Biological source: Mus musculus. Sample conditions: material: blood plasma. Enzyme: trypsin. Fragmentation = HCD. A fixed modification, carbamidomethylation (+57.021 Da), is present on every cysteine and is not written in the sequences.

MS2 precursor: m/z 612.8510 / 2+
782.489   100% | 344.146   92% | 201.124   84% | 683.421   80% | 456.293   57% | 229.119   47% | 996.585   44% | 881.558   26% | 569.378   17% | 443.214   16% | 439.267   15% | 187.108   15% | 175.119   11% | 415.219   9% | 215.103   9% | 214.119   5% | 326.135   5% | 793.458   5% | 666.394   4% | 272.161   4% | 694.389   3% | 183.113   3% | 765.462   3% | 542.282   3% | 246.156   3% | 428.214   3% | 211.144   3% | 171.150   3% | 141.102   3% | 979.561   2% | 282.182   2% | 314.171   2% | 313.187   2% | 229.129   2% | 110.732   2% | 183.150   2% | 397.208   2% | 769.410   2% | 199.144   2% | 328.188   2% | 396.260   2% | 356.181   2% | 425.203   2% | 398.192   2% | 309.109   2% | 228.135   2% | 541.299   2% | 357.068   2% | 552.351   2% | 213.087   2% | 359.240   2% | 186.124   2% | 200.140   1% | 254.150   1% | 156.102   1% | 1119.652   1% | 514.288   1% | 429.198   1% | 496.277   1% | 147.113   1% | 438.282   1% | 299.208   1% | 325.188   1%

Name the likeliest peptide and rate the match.
DLDVVNIPLAR 0.99

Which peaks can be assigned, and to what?
VV-CO internal = 171.150, y1 = 175.119, IP-CO internal = 183.150, VN-CO internal = 186.124, DV-CO internal = 187.108, VV internal = 199.144, NI-CO internal = 200.140, a2 = 201.124, IP internal = 211.144, VN internal = 214.119, DV internal = 215.103, NI internal = 228.135, b2 = 229.119, y2-NH3 = 229.129, y2 = 246.156, PLA internal = 282.182, VVN internal = 313.187, DVV internal = 314.171, NIP internal = 325.188, b3-H2O = 326.135, LDV internal = 328.188, b3 = 344.146, y3 = 359.240, a4 = 415.219, b4-H2O = 425.203, DVVN internal = 428.214, y4-H2O = 438.282, y4-NH3 = 439.267, b4 = 443.214, y4 = 456.293, a5 = 514.288, b5 = 542.282, y5-NH3 = 552.351, y5 = 569.378, y6-NH3 = 666.394, y6 = 683.421, y7-NH3 = 765.462, b7 = 769.410, y7 = 782.489, y8 = 881.558, y9 = 996.585

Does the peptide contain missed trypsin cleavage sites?
No.

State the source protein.
Apolipoprotein B-100 (Apob, E9Q414), residues 2689 to 2699.

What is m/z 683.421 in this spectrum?
At m/z 683.421 the ion is y6, which denotes the last 6 residues (NIPLAR), charge 1+.

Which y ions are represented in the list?
y1, y2, y3, y4, y5, y6, y7, y8 and y9.